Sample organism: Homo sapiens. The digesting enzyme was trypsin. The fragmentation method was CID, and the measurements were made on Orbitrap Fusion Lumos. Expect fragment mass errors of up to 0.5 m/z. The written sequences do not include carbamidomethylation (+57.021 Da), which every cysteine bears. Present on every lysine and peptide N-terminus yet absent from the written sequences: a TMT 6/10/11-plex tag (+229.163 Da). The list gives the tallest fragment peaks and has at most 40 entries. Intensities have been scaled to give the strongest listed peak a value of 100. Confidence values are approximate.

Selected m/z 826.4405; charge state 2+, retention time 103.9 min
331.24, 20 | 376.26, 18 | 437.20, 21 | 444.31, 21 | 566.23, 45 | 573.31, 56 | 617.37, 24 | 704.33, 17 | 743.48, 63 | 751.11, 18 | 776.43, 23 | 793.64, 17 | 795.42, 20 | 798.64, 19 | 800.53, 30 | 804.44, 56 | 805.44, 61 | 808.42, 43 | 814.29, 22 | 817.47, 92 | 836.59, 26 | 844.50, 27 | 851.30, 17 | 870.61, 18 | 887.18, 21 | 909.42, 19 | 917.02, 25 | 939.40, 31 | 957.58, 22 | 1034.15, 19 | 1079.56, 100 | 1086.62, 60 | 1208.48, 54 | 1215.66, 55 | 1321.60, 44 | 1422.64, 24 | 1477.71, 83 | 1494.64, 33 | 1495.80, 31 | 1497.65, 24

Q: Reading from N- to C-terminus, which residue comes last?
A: The residue is arginine (R).

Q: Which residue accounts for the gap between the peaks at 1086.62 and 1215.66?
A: The residue mass of glutamate (E) is 129.04, which matches the gap of 129.04.

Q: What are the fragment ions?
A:
331.24: b1
437.20: y3
444.31: b2
566.23: y4
573.31: b3
743.48: b5
808.42: y6
817.47: p-H2O^2
844.50: b6
909.42: y7
957.58: b7
1079.56: y9
1086.62: b8
1208.48: y10
1215.66: b9
1321.60: y11
1477.71: b11

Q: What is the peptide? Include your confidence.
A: TIEGITLEEFDR (secure, 99%)

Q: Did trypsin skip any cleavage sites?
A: It has none.

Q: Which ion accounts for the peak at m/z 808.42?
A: The peak at m/z 808.42 is the ion y6, which here means the last 6 residues (LEEFDR), charge 1+.